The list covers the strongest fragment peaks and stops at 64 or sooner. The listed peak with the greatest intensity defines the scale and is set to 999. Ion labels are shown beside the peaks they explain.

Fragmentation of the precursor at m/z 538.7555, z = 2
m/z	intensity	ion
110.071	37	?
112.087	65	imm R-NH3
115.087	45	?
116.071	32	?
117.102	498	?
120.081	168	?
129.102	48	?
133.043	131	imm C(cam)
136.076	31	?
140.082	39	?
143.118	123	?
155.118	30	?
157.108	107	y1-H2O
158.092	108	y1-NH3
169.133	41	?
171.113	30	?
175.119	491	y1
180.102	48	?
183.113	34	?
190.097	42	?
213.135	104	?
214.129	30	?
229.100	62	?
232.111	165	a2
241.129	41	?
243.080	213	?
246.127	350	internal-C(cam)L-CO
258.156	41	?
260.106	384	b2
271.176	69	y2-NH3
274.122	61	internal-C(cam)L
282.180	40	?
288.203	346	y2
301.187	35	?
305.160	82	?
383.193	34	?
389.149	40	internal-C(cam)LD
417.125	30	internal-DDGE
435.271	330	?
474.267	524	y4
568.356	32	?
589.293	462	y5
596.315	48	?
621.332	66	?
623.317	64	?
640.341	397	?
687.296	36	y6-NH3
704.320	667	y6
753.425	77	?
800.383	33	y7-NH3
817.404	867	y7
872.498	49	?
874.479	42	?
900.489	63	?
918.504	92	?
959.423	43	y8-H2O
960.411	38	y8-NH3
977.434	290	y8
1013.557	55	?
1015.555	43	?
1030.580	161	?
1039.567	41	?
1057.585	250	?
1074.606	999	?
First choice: VC(cam)LDDGELR - almost certain, 99%
Modifications: carbamidomethylation on C2 | Matched intensity: 53% | Cleavages seen: 7 of 8 | Order taken from the database: G6-E7

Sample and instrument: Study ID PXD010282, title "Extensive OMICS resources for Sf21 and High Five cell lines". Species listed for the study: Spodoptera frugiperda and Trichoplusia ni. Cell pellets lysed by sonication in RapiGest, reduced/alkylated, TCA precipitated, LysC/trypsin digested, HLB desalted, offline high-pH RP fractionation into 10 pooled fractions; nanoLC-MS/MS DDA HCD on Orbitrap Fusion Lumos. Proteins were subjected to digestion with trypsin. Peaks come from MaxQuant's processed lists, in which most multiply charged fragments are given as 1+.